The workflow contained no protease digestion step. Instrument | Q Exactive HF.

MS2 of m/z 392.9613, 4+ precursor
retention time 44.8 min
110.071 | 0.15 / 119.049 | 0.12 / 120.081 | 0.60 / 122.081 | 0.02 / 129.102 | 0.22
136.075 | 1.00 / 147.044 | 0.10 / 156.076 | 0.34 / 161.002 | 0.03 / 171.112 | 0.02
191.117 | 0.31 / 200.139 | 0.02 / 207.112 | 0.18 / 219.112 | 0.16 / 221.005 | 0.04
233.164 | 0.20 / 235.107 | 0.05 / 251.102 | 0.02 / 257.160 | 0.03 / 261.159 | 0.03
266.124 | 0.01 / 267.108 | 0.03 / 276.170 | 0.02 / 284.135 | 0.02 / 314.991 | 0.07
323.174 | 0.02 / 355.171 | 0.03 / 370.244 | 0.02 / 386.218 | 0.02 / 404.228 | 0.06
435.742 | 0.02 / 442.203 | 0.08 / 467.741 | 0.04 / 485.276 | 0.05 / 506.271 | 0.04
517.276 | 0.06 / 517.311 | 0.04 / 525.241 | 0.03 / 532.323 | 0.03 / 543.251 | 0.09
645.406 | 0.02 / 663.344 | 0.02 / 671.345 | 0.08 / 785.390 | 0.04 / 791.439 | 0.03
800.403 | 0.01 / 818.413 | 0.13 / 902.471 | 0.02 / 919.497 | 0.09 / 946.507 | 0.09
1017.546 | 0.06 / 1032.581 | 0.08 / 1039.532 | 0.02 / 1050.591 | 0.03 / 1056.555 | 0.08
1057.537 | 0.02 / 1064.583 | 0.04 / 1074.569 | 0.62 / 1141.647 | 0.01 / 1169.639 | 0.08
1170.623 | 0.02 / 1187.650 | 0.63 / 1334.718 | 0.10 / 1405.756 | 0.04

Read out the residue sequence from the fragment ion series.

From precursor m/z 392.9613 and charge 4+, the neutral mass comes to 1567.816 Da.

y series read C-terminus first; origin at water plus a proton (19.018):
y1 156.076: +137.058 = H
y2 284.135: +128.059 = Q
y3 355.171: +71.036 = A
y4 442.203: +87.032 = S
y5 543.251: +101.048 = T
y6 671.345: +128.094 = K
y7 818.413: +147.068 = F
y8 946.507: +128.094 = K
y9 1017.546: +71.039 = A
y10 1074.569: +57.023 = G
y11 1187.650: +113.081 = L/I
y12 1334.718: +147.068 = F
y13 1405.756: +71.038 = A
The gap from the last y ion to the whole peptide (MH+) is 163.07, which corresponds to Y

With a calculated mass of 1567.815 Da, YAFLGAKFKTSAQH is the matched peptide. These steps cannot tell L from I.

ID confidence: 0.99
Matched peaks: imm. H 110.071, imm. F 120.081, imm. Y 136.075, y1 156.076, internal LG 171.112, internal AF-CO 191.117, internal AK 200.139, a2 207.112, internal AF 219.112, internal FL-CO 233.164, b2 235.107, internal GAK 257.160, internal FL 261.159, y2-H2O 266.124, y2-NH3 267.108, internal KF 276.170, y2 284.135, y3 355.171, internal LGAK 370.244, internal GAKF 404.228, y4 442.203, y5-H2O 525.241, y5 543.251, y6 671.345, y7-H2O 800.403, y7 818.413, y8 946.507, y9 1017.546, y10-H2O 1056.555, y10-NH3 1057.537, y10 1074.569, y11-H2O 1169.639, y11-NH3 1170.623, y11 1187.650, y12 1334.718, y13 1405.756